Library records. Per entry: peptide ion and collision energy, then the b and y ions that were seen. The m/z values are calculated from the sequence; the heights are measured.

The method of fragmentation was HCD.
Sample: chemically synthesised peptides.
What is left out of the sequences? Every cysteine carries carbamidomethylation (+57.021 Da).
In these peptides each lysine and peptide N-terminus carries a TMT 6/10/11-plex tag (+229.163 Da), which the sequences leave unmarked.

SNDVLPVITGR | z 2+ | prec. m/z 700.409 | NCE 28
232.140(0.06) y2
317.202(0.15) b1
333.188(0.08) y3
431.245(0.06) b2
446.272(0.06) y4
546.272(1.00) b3
642.393(0.30) y6
645.341(0.25) b4
755.477(0.16) y7
758.425(0.62) b5
854.546(0.64) y8
954.546(0.16) b7
969.573(0.05) y9
1067.630(0.09) b8
1083.616(0.07) y10
1168.677(0.03) b9
1225.699(0.03) b10

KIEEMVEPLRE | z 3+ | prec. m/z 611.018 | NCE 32
148.060(0.05) y1
294.218(0.15) b1^2
304.162(0.04) y2
350.760(0.09) b2^2
415.281(0.33) b3^2
479.802(0.34) b4^2
514.298(0.50) y4
545.323(0.44) b5^2
587.428(0.03) b1
594.857(0.41) b6^2
643.341(0.09) y5
659.378(1.00) b7^2
707.904(0.10) b8^2
742.409(0.09) y6
764.446(0.07) b9^2
873.450(0.09) y7
958.597(0.02) b4
1002.492(0.08) y8
1131.535(0.04) y9
1244.619(0.05) y10
1317.749(0.02) b7

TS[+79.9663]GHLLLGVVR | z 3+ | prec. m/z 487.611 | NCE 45
175.119(0.95) y1
272.184(0.01) y5^2
274.187(0.12) y2
331.218(0.13) b1
346.652(0.49) b4^2
373.256(0.07) y3
403.194(0.06) b5^2
430.277(0.83) y4
498.216(0.03) b2
543.361(1.00) y5
555.238(0.04) b3
594.323(0.53) b9^2
656.445(0.72) y6
692.297(0.17) b4
769.529(0.23) y7

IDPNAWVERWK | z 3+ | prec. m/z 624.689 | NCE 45
343.254(0.24) b1
359.732(0.07) y3^2
376.276(0.33) y1
424.253(0.01) y4^2
458.281(1.00) b2
473.787(0.02) y5^2
555.334(0.10) b3
562.355(0.31) y2
566.827(0.03) y6^2
602.345(0.03) y7^2
655.856(0.01) b9^2
659.367(0.03) y8^2
669.377(0.32) b4
707.893(0.30) y9^2
718.456(0.04) y3
740.414(0.33) b5
765.407(0.02) y10^2
847.499(0.04) y4
926.493(0.08) b6
946.567(0.05) y5
1025.562(0.02) b7
1132.646(0.06) y6
1154.604(0.03) b8
1203.684(0.04) y7
1317.727(0.03) y8
1414.779(0.05) y9